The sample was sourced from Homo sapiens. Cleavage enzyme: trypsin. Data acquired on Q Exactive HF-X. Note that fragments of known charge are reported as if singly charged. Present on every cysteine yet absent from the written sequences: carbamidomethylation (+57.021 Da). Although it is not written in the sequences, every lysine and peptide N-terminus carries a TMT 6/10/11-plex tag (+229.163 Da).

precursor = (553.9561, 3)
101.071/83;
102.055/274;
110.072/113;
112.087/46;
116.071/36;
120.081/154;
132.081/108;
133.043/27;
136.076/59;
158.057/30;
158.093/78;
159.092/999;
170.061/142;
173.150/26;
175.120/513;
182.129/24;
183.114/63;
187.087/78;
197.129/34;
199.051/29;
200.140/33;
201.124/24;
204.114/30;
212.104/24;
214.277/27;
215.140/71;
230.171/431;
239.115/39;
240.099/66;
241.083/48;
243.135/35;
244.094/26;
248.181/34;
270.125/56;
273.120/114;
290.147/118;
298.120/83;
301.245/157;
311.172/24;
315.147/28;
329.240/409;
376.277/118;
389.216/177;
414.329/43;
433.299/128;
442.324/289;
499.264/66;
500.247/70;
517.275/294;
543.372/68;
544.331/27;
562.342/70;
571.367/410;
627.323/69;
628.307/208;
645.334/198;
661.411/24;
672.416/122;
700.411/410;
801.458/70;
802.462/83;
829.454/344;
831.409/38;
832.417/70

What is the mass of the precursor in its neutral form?
1658.846 Da, found by subtracting 1.00728 from the m/z and multiplying the difference by 3.

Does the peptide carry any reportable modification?
None to report.

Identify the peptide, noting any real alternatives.
VIEEEWQQVDR
Estimated confidence: 99%

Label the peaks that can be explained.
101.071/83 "imm Q";
102.055/274 "imm E";
110.072/113 "none";
112.087/46 "imm R-NH3";
116.071/36 "none";
120.081/154 "none";
132.081/108 "none";
133.043/27 "none";
136.076/59 "none";
158.057/30 "none";
158.093/78 "y1-NH3";
159.092/999 "imm W";
170.061/142 "none";
173.150/26 "none";
175.120/513 "y1";
182.129/24 "none";
183.114/63 "none";
187.087/78 "none";
197.129/34 "none";
199.051/29 "none";
200.140/33 "none";
201.124/24 "none";
204.114/30 "none";
212.104/24 "none";
214.277/27 "none";
215.140/71 "internal IE-CO";
230.171/431 "cleaved tag";
239.115/39 "none";
240.099/66 "none";
241.083/48 "none";
243.135/35 "internal IE";
244.094/26 "none";
248.181/34 "none";
270.125/56 "none";
273.120/114 "y2-NH3";
290.147/118 "y2";
298.120/83 "none";
301.245/157 "a1";
311.172/24 "none";
315.147/28 "internal WQ";
329.240/409 "b1";
376.277/118 "none";
389.216/177 "y3";
414.329/43 "a2";
433.299/128 "none";
442.324/289 "b2";
499.264/66 "y4-H2O";
500.247/70 "y4-NH3";
517.275/294 "y4";
543.372/68 "a3";
544.331/27 "none";
562.342/70 "none";
571.367/410 "b3";
627.323/69 "y5-H2O";
628.307/208 "y5-NH3";
645.334/198 "y5";
661.411/24 "none";
672.416/122 "a4";
700.411/410 "b4";
801.458/70 "a5";
802.462/83 "none";
829.454/344 "b5";
831.409/38 "y6";
832.417/70 "none"

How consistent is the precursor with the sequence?
Theory gives m/z 553.9562; the error is then -0.1 ppm.

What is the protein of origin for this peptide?
Lamina-associated polypeptide 2, isoform alpha (TMPO, P42166), residues 501 to 511.

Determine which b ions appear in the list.
b1, b2, b3, b4 and b5.